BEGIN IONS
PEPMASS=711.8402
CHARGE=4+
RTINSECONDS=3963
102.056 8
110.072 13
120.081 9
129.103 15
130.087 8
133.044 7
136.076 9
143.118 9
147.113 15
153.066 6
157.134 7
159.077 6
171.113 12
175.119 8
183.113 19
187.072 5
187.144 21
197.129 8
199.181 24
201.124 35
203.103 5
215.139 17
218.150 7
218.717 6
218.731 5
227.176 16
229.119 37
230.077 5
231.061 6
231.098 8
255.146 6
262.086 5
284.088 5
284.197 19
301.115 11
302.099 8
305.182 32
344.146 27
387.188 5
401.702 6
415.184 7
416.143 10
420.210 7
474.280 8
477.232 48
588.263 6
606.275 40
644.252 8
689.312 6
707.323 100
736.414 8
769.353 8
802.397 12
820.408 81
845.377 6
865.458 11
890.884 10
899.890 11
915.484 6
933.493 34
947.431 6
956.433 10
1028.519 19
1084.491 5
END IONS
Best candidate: LDDANDAGGK(gg)HSLEC(cam)TLILTEGDSAK (almost certain)
Chemical formula: C116H190N34O47S
Monoisotopic mass: 2843.3243 Da
Cleavages seen: 15 of 25
From protein: DNA topoisomerase 2-beta (TOP2B, Q02880)
Species: Homo sapiens
Observed mass: 2843.332 Da
Stretches of unproven order: L1-D2, N5-D6, A7-E14, C15-T16
Labelled peaks: 102.056 [imm. E]; 110.072 [imm. H]; 129.103 [y(1)-H2O]; 130.087 [y(1)-NH3]; 133.044 [imm. C(cam)]; 147.113 [y(1)]; 159.077 [internal SA]; 187.072 [internal DA]; 187.144 [internal TL-CO]; 197.129 [internal TL-H2O]; 199.181 [internal LI-CO]; 201.124 [a(2)]; 203.103 [internal TE-CO]; 215.139 [internal TL]; 218.150 [y(2)]; 227.176 [internal LI]; 229.119 [b(2)]; 230.077 [internal ND]; 231.061 [internal DD]; 231.098 [internal TE]; 262.086 [internal C(cam)T]; 301.115 [internal DAN]; 302.099 [internal DDA]; 305.182 [y(3)]; 344.146 [b(3)]; 387.188 [a(4)]; 401.702 [y(8)-H2O²⁺]; 415.184 [b(4)]; 416.143 [internal DDAN]; 420.210 [y(4)]; 477.232 [y(5)]; 588.263 [y(6)-H2O]; 606.275 [y(6)]; 644.252 [b(6)]; 689.312 [y(7)-H2O]; 707.323 [y(7)]; 769.353 [b(14)²⁺]; 802.397 [y(8)-H2O]; 820.408 [y(8)]; 890.884 [b(16)-H2O²⁺]; 899.890 [b(16)²⁺]; 915.484 [y(9)-H2O]; 933.493 [y(9)]; 947.431 [b(17)-H2O²⁺]; 956.433 [b(17)²⁺]

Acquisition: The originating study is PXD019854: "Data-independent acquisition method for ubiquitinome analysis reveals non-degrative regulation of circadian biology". The sample was prepared from Homo sapiens. Experimental condition: strain: U2OS; material: cells; treatment: MG132 (proteasome inhibitor); dose: 10 µM; time: 4 h; medium: DMEM with 10% fetal bovine serum; extract: diGly (K-ε-GG) antibody enrichment; fraction: pool P2. The digest was prepared with trypsin. Peptides were fragmented with HCD and the spectra were recorded on Q Exactive.